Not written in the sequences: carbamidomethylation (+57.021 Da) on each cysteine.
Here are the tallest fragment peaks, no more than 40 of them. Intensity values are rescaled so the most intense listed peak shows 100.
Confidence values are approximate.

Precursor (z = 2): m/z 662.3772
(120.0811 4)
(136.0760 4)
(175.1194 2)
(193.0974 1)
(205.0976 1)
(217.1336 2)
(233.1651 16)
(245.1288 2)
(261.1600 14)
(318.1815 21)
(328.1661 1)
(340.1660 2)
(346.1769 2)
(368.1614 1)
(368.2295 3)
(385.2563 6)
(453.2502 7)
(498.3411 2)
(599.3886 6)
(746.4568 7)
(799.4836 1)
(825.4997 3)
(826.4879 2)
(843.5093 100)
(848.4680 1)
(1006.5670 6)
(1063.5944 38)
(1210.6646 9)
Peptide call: IFGYPFTIPLR
Confidence: very strong
Competing matches: none found
PTMs: none | Molecular formula: C67H98N14O14 | Precursor mass error: +0.9 ppm | Cleavages seen: 9 of 10 | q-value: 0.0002 | From protein: Sortilin-related receptor (LOC113495973, A0A7E5VR08) | Protein positions: 1952-1962 | Protein's organism: Trichoplusia ni | Observed mass: 1322.740 Da
Identified fragments:
(120.0811 4) "Imm-F"
(136.0760 4) "Imm-Y"
(175.1194 2) "y1"
(193.0974 1) "unknown"
(205.0976 1) "FG internal"
(217.1336 2) "PF-CO internal"
(233.1651 16) "a2"
(245.1288 2) "PF internal"
(261.1600 14) "b2"
(318.1815 21) "b3"
(328.1661 1) "PFT-H2O internal"
(340.1660 2) "unknown"
(346.1769 2) "PFT internal"
(368.1614 1) "FGY internal"
(368.2295 3) "y3-NH3"
(385.2563 6) "y3"
(453.2502 7) "unknown"
(498.3411 2) "y4"
(599.3886 6) "y5"
(746.4568 7) "y6"
(799.4836 1) "unknown"
(825.4997 3) "y7-H2O"
(826.4879 2) "y7-NH3"
(843.5093 100) "y7"
(848.4680 1) "unknown"
(1006.5670 6) "y8"
(1063.5944 38) "y9"
(1210.6646 9) "y10"

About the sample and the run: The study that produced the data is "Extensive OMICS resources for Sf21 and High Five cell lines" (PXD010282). Species in the dataset: Spodoptera frugiperda and Trichoplusia ni. Experimental condition: strain: High Five; material: cells; extract: tryptic peptides, high pH reversed-phase prefractionated; method: MaxQuant Andromeda peak list, HCD FTMS. Protease used: trypsin. The software merged each recognised isotope cluster into one peak at charge 1.